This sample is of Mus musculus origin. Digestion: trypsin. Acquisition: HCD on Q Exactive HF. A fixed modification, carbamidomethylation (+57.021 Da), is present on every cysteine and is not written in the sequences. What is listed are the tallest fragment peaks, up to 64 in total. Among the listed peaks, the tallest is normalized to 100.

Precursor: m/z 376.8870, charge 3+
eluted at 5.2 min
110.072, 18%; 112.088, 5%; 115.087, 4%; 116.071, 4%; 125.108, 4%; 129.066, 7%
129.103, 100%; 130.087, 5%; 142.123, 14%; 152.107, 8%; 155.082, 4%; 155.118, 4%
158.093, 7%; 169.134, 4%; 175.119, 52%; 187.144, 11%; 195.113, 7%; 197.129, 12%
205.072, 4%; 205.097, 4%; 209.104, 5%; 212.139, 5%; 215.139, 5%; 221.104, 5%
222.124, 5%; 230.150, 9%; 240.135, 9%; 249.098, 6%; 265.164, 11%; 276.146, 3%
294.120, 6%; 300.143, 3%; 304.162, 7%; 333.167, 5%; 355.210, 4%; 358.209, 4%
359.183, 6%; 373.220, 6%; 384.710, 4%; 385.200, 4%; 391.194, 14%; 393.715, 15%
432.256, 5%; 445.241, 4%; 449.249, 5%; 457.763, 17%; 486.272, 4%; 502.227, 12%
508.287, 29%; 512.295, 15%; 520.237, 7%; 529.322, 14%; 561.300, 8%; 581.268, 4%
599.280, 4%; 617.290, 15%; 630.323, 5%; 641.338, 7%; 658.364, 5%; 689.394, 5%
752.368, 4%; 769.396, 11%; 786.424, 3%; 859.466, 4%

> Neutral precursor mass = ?
1127.639 Da, found by subtracting 1.00728 from the m/z and multiplying the difference by 3.

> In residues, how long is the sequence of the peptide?
The peptide is 9 residues long.

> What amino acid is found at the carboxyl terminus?
That is arginine (R).

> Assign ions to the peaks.
mz,ion
175.119,y1+ +R
529.322,y4+ +PTR
265.164,y4++
658.364,y5+ +E
786.424,y6+ +Q
393.715,y6++
457.763,y7++ +K
508.287,y8++ +T
215.139,b2+ +LT
158.093,y1-NH3+
512.295,y4-NH3+
641.338,y5-NH3+
769.396,y6-NH3+
384.710,y6-H2O++
385.200,y6-NH3++
449.249,y7-NH3++
197.129,b2-H2O+
187.144,a2+
355.210,PTR internal
358.209,TKQ internal
112.088,imm(R-NH3)

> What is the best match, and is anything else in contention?
1) LTKQEPTRR - 90%

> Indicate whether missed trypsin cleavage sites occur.
2, C-terminal to K3 and R8.

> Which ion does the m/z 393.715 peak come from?
That peak, m/z 393.715, is y6++: the last 6 residues (QEPTRR), charge 2+.

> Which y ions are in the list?
y1, y4, y5, y6, y7 and y8.

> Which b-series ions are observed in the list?
b2.